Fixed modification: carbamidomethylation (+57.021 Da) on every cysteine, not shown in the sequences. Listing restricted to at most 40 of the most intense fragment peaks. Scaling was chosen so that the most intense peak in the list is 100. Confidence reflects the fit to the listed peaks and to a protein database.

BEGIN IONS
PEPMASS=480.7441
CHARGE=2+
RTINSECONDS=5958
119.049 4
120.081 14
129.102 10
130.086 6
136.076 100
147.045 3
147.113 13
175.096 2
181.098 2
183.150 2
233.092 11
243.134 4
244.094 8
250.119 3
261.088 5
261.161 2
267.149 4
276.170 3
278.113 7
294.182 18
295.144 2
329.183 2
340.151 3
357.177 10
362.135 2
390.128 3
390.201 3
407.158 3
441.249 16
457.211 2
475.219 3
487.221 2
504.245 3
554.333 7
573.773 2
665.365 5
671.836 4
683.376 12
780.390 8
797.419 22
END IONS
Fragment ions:
mz,ion
147.113,y1 +K
294.182,y2 +F
441.249,y3 +F
554.333,y4 +L
683.376,y5 +E
797.419,y6 +N
278.113,b2 +YN
407.158,b3 +E
129.102,y1-H2O
130.086,y1-NH3
276.170,y2-H2O
665.365,y5-H2O
780.390,y6-NH3
261.088,b2-NH3
390.128,b3-NH3
250.119,a2
243.134,internal EL
244.094,internal NE
261.161,internal LF
267.149,internal FF-CO
295.144,internal FF
357.177,internal NEL
390.201,internal ELF
504.245,internal NELF
120.081,immonium F
136.076,immonium Y
Best candidate: YNELFFK (99%)
Elemental formula: C48H65N9O12; Explained intensity: 87%; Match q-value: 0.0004; Protein: Mitochondrial COX1 translation regulator PET309 (PET309, P32522); Location: 707-713; Organism: Saccharomyces cerevisiae; Precursor neutral mass: 959.474 Da; Stretches of unproven order: none

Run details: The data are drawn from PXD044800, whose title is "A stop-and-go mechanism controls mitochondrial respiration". Sample origin: Saccharomyces cerevisiae. Sample details: material: mitochondria. The proteins had been digested by trypsin. MS instrument: Orbitrap Exploris 480.